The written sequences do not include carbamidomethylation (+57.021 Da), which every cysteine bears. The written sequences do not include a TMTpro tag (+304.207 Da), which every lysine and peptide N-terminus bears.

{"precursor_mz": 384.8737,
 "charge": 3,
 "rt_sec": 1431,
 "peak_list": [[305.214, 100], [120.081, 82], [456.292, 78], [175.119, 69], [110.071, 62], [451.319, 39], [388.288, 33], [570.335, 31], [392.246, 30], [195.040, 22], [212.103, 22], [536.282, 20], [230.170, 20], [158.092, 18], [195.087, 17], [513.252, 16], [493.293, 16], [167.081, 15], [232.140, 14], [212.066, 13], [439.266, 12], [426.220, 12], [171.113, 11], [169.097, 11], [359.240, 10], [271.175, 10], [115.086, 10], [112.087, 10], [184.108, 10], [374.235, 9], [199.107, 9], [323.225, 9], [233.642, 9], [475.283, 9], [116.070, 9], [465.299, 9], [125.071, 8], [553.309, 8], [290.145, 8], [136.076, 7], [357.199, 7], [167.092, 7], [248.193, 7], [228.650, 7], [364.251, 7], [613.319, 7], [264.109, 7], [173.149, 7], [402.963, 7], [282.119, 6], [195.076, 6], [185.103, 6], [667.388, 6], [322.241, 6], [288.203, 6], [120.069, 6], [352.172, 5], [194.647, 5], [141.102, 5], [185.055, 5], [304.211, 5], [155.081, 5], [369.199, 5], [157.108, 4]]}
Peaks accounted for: y1 +R = 175.119; y2 +G = 232.140; y3 +H = 369.199; y3++ = 185.103; y4 +G = 426.220; y5 +S = 513.252; b1 +S = 392.246; b2 +T = 493.293; y1-H2O = 157.108; y1-NH3 = 158.092; y3-NH3 = 352.172; b2-H2O = 475.283; a1 = 364.251; a2 = 465.299; int(SGH-H2O) = 264.109; int(SGH) = 282.119; imm(H) = 110.071; imm(R-NH3) = 112.087; imm(F) = 120.081; cleaved tag = 305.214
Match: STFSGHGR
ID confidence: secure, 99%
Mods: only the fixed ones; Error: -1.3 ppm; Explained intensity: 46%; Cleavages seen: 7 of 7; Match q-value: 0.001; Taxon: Mus musculus; Neutral mass: 1151.599 Da

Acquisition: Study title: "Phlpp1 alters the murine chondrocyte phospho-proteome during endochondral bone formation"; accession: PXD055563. Derived from Mus musculus. Proteins were cut into peptides with trypsin. Spectra from Orbitrap Fusion Lumos.